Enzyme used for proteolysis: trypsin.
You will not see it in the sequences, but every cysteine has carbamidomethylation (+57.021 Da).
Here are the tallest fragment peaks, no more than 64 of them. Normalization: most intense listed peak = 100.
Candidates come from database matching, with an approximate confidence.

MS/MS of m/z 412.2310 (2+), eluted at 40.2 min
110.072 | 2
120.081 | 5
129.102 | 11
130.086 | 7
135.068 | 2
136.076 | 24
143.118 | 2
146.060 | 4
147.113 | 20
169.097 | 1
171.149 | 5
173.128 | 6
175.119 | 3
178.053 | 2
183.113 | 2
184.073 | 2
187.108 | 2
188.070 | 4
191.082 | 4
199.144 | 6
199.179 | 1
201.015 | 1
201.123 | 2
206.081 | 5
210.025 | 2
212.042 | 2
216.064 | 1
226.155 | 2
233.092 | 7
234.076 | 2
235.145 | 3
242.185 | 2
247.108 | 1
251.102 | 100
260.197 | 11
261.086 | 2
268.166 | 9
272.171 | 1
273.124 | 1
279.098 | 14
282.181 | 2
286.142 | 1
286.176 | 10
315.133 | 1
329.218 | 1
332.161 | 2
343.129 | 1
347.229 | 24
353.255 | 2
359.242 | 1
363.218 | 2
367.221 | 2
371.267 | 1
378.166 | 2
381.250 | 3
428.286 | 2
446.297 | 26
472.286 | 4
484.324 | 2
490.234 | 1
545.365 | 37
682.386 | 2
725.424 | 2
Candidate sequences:
- DYVVSIK (prob. 99%)
Modified residues: none | Theoretical neutral mass: 822.4487 Da | Precursor mass error: -1.5 ppm | Matched intensity: 78% | Stretches of unproven order: D1-Y2
Annotation:
110.072 | 2 (n/a)
120.081 | 5 (n/a)
129.102 | 11 (y1-H2O)
130.086 | 7 (y1-NH3)
135.068 | 2 (n/a)
136.076 | 24 (Y immonium)
143.118 | 2 (n/a)
146.060 | 4 (n/a)
147.113 | 20 (y1)
169.097 | 1 (VS-H2O internal)
171.149 | 5 (VV-CO internal)
173.128 | 6 (SI-CO internal)
175.119 | 3 (n/a)
178.053 | 2 (n/a)
183.113 | 2 (SI-H2O internal)
184.073 | 2 (n/a)
187.108 | 2 (VS internal)
188.070 | 4 (n/a)
191.082 | 4 (n/a)
199.144 | 6 (VV internal)
199.179 | 1 (n/a)
201.015 | 1 (n/a)
201.123 | 2 (SI internal)
206.081 | 5 (n/a)
210.025 | 2 (n/a)
212.042 | 2 (n/a)
216.064 | 1 (n/a)
226.155 | 2 (n/a)
233.092 | 7 (n/a)
234.076 | 2 (n/a)
235.145 | 3 (n/a)
242.185 | 2 (y2-H2O)
247.108 | 1 (n/a)
251.102 | 100 (a2)
260.197 | 11 (y2)
261.086 | 2 (b2-H2O)
268.166 | 9 (VVS-H2O internal)
272.171 | 1 (n/a)
273.124 | 1 (n/a)
279.098 | 14 (b2)
282.181 | 2 (n/a)
286.142 | 1 (n/a)
286.176 | 10 (VVS internal)
315.133 | 1 (n/a)
329.218 | 1 (y3-H2O)
332.161 | 2 (n/a)
343.129 | 1 (n/a)
347.229 | 24 (y3)
353.255 | 2 (n/a)
359.242 | 1 (n/a)
363.218 | 2 (n/a)
367.221 | 2 (n/a)
371.267 | 1 (n/a)
378.166 | 2 (b3)
381.250 | 3 (n/a)
428.286 | 2 (y4-H2O)
446.297 | 26 (y4)
472.286 | 4 (n/a)
484.324 | 2 (n/a)
490.234 | 1 (n/a)
545.365 | 37 (y5)
682.386 | 2 (n/a)
725.424 | 2 (n/a)